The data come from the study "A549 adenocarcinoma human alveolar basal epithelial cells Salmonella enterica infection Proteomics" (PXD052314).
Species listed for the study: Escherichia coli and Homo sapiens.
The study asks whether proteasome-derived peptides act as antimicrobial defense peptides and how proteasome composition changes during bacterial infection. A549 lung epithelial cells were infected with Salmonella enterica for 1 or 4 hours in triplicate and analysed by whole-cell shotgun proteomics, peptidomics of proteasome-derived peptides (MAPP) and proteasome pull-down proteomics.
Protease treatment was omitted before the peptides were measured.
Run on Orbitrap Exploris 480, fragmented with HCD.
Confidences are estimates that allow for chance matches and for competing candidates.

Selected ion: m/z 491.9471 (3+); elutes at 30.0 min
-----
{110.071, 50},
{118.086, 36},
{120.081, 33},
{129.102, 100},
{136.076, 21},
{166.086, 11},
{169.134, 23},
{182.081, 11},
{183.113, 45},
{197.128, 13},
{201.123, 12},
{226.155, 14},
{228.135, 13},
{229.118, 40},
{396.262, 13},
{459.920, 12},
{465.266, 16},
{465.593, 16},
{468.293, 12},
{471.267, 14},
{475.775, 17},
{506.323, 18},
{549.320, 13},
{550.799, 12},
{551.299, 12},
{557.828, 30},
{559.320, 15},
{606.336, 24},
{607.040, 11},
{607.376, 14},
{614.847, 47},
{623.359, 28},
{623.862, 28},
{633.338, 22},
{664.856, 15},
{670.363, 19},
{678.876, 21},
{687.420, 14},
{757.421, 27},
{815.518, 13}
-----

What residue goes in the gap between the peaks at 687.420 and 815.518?
The residue mass of lysine (K) is 128.095, which matches the gap of 128.098.

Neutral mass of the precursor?
Neutral mass: 1472.819 Da; formula: (m/z − 1.00728) × 3.

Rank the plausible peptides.
KPGLKYKPVCNQV - 99%

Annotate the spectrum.
118.086 = y1; 136.076 = immonium Y; 226.155 = b2; 228.135 = y2-H2O; 229.118 = y2-NH3; 396.262 = b4; 506.323 = b9(2+); 549.320 = b10-NH3(2+); 557.828 = b10(2+); 606.336 = b11-NH3(2+); 614.847 = b11(2+); 664.856 = y12-NH3(2+); 670.363 = b12-NH3(2+); 678.876 = b12(2+); 687.420 = b6; 815.518 = b7

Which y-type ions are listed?
y1.

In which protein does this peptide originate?
Aldo-keto reductase family 1 member C1 (AKR1C1, Q04828, Homo sapiens), residues 179 to 191 (not unique: other genes encoding it, 3).